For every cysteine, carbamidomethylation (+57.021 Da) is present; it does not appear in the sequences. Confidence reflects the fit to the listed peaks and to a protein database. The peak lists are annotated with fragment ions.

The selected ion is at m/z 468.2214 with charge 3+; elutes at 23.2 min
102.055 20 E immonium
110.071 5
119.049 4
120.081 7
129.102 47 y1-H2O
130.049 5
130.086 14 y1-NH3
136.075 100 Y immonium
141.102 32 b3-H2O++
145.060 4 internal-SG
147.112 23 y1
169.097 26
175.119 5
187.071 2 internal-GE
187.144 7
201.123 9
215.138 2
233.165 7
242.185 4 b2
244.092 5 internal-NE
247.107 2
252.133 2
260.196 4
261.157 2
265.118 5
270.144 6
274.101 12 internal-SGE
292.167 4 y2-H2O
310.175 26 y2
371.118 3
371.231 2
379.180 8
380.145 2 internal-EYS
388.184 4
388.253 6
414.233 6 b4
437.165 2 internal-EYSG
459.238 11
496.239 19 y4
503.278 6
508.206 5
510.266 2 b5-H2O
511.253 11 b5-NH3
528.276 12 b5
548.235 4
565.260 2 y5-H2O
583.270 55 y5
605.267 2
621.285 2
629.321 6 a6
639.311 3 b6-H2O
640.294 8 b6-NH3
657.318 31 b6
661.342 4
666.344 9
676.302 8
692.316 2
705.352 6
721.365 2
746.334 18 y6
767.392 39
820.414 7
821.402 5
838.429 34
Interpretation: KLGDNEYSGEYK
Conf.: near certain, 99%
Calculated monoisotopic mass: 1401.6412 Da
Mass error: +0.8 ppm
Intensity explained: 64%
Protein's organism: Nasonia vitripennis
Residues whose order the peaks leave open: K1-L2, G3-D4, G9-E10

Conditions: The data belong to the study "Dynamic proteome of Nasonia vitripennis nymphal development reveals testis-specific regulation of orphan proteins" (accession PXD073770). Species sampled: Nasonia vitripennis. Cleaved with trypsin. MS used: Q Exactive HF.